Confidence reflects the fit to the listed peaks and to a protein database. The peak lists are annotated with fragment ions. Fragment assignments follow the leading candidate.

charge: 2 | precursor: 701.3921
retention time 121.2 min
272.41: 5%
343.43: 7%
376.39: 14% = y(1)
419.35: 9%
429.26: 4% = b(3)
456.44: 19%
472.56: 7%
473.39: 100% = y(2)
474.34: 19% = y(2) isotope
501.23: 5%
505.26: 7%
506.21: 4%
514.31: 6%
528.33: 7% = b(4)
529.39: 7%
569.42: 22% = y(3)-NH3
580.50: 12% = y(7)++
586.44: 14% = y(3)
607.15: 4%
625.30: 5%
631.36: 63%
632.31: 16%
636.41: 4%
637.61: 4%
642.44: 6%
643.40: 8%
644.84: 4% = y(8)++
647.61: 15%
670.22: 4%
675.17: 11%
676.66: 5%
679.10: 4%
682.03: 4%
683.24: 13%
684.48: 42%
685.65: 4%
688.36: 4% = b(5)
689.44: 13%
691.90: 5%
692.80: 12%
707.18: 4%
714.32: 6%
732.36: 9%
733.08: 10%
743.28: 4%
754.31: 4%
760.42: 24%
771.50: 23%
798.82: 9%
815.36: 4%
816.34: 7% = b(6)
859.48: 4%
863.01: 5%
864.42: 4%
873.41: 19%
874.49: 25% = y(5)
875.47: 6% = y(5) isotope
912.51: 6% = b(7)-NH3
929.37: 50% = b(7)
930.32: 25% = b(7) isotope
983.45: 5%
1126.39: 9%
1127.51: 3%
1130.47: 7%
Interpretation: LEWVC(cam)QIPK(tmt) (secure, 99%)
Share of listed intensity explained: 40% | Cleavages seen: 8 of 8 | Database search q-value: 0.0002 | Protein: Lymphocyte antigen 75 (Ly75, Q60767) | Protein positions: 786-794 | Neutral mass: 1400.770 Da | Residues the ladder does not order: none

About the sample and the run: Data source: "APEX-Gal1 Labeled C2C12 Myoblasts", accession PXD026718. Species of origin: Mus musculus. Experimental condition: strain: C2C12; material: myoblast cells; treatment: APEX-galectin-1 proximity labeling; extract: streptavidin enrichment of biotinylated proteins. The digest was prepared with trypsin. Which instrument and fragmentation? Orbitrap Fusion and CID. Fragments were measured at unit resolution, so match them within 0.5 m/z.